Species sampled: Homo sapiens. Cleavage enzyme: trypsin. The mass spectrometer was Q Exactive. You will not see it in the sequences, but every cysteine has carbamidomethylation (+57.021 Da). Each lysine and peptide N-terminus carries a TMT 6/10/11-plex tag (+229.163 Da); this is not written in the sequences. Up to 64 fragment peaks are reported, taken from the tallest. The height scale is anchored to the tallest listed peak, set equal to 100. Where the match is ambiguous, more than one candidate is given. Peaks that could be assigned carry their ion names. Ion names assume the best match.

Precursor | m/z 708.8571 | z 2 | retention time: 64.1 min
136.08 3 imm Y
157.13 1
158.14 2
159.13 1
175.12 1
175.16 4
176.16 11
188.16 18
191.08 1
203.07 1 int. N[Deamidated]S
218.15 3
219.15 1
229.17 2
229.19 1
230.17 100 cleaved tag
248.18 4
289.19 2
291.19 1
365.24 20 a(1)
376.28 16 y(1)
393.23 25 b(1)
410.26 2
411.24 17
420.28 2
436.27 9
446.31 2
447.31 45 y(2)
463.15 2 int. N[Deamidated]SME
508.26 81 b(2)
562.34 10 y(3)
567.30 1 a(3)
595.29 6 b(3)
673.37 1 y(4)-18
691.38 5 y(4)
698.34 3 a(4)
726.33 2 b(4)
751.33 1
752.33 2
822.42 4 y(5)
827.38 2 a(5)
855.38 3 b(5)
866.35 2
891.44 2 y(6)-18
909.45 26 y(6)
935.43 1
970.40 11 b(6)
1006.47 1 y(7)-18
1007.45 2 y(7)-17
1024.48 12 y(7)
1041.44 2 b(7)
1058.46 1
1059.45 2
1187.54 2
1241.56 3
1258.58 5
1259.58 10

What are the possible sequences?
YN[Deamidated]SMEDAK
ID confidence: 0.99

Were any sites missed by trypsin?
None were missed.